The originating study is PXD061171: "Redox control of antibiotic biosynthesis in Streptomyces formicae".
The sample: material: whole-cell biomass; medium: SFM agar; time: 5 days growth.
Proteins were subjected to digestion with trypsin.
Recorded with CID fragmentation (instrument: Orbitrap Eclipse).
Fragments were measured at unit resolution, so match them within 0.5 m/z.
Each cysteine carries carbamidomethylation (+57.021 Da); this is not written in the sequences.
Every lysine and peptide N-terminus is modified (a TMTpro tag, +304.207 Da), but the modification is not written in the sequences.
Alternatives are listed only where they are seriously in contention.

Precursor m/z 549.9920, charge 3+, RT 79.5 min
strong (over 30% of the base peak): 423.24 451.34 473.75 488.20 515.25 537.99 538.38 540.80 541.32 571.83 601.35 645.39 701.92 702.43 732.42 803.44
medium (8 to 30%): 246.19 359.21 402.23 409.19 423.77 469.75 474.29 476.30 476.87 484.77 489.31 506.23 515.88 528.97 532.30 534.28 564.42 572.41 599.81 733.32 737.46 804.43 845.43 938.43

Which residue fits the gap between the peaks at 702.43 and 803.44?
Gap of 101.01 observed, consistent with residue mass 101.05 for threonine (T).

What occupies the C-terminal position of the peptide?
Arginine (R).

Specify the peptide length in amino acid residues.
Length: 13 residues.

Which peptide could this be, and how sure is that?
LAGEGITTLELAR
Assignment confidence: 0.99

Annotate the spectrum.
y2 246.19; y3 359.21; y4 488.20; y5 601.35; y6 702.43; y7 803.44; y7++ 402.23; b5 732.42; b6 845.43; b6++ 423.24; b7++ 473.75; b10++ 645.39; b11++ 701.92; b12++ 737.46; b8-H2O++ 515.25; b5 iso1 733.32; y7 iso1 804.43

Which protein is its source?
ATP-dependent dethiobiotin synthetase BioD (bioD, A0A291Q1D4), residues 57 to 69.

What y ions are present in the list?
y2, y3, y4, y5, y6 and y7.

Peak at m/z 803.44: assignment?
m/z 803.44 is assigned as y7, that is, the last 7 residues (TTLELAR), charge 1+.